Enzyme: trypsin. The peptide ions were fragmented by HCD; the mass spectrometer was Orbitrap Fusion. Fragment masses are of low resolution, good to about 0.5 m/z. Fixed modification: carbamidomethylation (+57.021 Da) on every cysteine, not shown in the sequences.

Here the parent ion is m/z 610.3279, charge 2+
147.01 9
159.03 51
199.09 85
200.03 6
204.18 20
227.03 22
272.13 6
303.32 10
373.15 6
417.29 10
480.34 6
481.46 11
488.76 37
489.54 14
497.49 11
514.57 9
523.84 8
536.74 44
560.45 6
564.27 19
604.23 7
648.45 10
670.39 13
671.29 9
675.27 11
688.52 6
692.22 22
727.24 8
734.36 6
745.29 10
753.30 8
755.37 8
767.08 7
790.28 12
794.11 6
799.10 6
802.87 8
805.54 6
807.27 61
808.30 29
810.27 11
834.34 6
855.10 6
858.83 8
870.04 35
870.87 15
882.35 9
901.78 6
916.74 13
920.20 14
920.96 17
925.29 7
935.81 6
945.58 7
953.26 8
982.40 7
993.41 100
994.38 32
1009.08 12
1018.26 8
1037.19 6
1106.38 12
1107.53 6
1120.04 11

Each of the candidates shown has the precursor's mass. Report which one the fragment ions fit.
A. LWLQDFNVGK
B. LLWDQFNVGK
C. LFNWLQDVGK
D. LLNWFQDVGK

Best fit: B

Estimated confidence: firm, 99%
Assignments: y1 +K at 147.01 | y5 at 564.27 | y6 +Q at 692.22 | y7 +D at 807.27 | y8 +W at 993.41 | y9 +L at 1106.38 | b2 +LL at 227.03 | y6-NH3 at 675.27 | y7-NH3 at 790.28 | a2 at 199.09 | imm(W) at 159.03 | y7 13C at 808.30 | y8 13C at 994.38 | y9 13C at 1107.53